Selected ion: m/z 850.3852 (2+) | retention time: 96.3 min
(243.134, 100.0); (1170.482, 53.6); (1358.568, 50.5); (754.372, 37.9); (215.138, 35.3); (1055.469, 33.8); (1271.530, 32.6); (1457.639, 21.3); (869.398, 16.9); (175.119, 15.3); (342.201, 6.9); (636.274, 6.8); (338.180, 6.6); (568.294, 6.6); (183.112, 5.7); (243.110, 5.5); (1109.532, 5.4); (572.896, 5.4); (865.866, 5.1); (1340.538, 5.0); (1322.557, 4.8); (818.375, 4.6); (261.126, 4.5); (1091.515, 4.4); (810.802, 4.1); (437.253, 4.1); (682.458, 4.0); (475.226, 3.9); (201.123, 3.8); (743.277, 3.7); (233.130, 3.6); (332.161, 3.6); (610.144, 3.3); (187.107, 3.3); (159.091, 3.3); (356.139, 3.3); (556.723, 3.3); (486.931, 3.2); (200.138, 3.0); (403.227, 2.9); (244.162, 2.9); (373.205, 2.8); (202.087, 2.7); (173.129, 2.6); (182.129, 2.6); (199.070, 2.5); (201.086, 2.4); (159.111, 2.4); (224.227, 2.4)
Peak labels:
y1 175.119
y2 338.180
y3 437.253
y4 568.294
y5 754.372
y6 869.398
y8 1055.469
y9 1170.482
y10 1271.530
y10(2+) 636.274
y11 1358.568
y12 1457.639
b2 243.134
b3 342.201
y11-18 1340.538
a2 215.138
int. VS 187.107
imm(W) 159.091
Leading candidate: LEVSTN[Deamidated]GEDWMVYR
Confidence: confident
Competing matches: n/a
Elemental formula: C74H110N18O26S
Error: -0.1 ppm
Share of listed intensity explained: 79%
Bonds covered: 11 of 13
Protein match: Neuropilin-2 (NRP2, O60462)
Protein positions: 363-376
Stretches of unproven order: L1-E2, G7-E8

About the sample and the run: The sample was taken from Homo sapiens. Sample conditions: material: monocyte culture supernatant (secretome); method: SDS-PAGE in-gel digest, nanoLC-MS/MS Q Exactive HCD, label-free. The digest was prepared with trypsin. For these spectra the fragmentation method was HCD.